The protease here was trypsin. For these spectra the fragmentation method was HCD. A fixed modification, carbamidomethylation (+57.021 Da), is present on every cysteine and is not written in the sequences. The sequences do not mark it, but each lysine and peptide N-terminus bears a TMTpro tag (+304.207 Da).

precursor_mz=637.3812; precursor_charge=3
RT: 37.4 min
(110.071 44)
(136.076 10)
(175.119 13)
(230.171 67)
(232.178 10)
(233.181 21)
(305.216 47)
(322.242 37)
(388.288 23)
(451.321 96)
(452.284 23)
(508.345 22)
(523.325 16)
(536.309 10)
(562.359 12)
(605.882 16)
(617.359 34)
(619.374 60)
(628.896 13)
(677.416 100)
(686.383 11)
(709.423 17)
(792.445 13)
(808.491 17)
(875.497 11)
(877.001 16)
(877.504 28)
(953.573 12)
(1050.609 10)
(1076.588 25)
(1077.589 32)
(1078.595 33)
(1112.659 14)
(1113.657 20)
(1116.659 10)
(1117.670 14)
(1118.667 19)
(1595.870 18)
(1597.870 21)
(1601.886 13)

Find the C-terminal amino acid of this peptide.
Residue: lysine (K).

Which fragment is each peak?
451.321 y1 | 677.416 y3 | 792.445 y4 | 452.284 b1 | 523.325 b2 | 686.383 b3 | 617.359 b5(2+) | 562.359 y2-H2O | 136.076 imm. Y | 305.216 whole tag

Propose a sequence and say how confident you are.
FAYKDPEK (99%)

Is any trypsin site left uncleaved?
1 missed, following K4.

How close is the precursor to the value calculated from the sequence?
We calculate m/z 637.3783, so the error is +4.5 ppm.